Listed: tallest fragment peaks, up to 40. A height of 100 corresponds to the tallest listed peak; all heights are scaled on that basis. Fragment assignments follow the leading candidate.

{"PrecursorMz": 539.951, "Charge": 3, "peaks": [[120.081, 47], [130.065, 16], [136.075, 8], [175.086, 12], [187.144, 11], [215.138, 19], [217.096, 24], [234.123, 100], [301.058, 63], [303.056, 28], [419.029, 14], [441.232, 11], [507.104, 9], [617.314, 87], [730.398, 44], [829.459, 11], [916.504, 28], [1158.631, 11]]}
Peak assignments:
  617.314 y5
  730.398 y6 +L
  829.459 y7 +V
  916.504 y8 +S
  1158.631 y10 +LE
  234.123 a2
  187.144 int. TL-CO
  215.138 int. TL
  441.232 int. PTLE
  120.081 Imm-F
Suggested sequence: NFPTLESVLGFTHR (prob. 0.90)
Elemental formula: C74H112N20O21; Calculated monoisotopic mass: 1616.8311 Da; Intensity explained: 68%; Precursor neutral mass: 1616.831 Da; Stretches of unproven order: N1-T4, L5-E6, G10-R14

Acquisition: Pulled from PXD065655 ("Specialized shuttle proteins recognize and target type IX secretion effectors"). Sample origin: Flavobacterium johnsoniae. Conditions of this sample: strain: CJ1827 (streptomycin-resistant derivative of ATCC 17061); material: cell lysate; medium: Casitone Yeast Extract (CYE); extract: anti-GFP co-immunoprecipitation after DSSO cross-linking. Digestion of the proteins employed trypsin. Spectra from Q Exactive Plus. Charge deconvolution was applied to those fragments whose charge was readable.